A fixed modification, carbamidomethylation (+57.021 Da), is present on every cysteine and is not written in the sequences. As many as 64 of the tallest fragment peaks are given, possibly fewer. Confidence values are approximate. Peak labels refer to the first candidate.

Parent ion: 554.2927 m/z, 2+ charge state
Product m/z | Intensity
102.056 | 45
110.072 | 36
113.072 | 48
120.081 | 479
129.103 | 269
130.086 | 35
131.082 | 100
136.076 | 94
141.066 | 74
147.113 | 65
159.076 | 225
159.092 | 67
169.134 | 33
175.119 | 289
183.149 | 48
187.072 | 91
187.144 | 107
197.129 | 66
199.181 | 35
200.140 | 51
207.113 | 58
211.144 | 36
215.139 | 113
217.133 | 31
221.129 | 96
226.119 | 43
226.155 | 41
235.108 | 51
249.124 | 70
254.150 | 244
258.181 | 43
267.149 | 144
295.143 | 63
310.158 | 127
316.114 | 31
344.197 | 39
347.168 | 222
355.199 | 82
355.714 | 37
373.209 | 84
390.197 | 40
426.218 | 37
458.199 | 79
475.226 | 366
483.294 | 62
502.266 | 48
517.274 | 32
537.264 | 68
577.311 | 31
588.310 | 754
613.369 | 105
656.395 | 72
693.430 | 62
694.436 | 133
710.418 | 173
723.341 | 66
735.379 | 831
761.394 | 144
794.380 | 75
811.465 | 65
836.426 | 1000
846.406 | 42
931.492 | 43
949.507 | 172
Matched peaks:
y1	175.119
y3	347.168
y4	475.226
y5	588.310
y6	735.379
y7	836.426
y8	949.507
b2	159.076
b4	373.209
y4-NH3	458.199
y8-H2O	931.492
y9-NH3++	517.274
b2-H2O	141.066
b3-H2O	254.150
b4-H2O	355.199
b5-H2O	502.266
a2	131.082
int TL-CO	187.144
int TL-H2O	197.129
int TL	215.139
int TF-CO	221.129
int TF	249.124
Imm-F	120.081
Leading candidate: GTLTFLQGDR
Confidence: 99%
Next best: -
Error: -1.1 ppm
Share of listed intensity explained: 66%
Cleavages seen: 7 of 9
Source protein: MORN repeat-containing protein 1 (Tb06.26G9.330, Q587D3)
Location: 228-237
Organism: Trypanosoma brucei
Neutral mass: 1106.571 Da

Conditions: Source species: Trypanosoma brucei. Conditions of this sample: material: cells; time: bloodstream form. Protease: trypsin. Measured on Q Exactive. Fragments with a clear isotope pattern were recalculated as singly charged ions.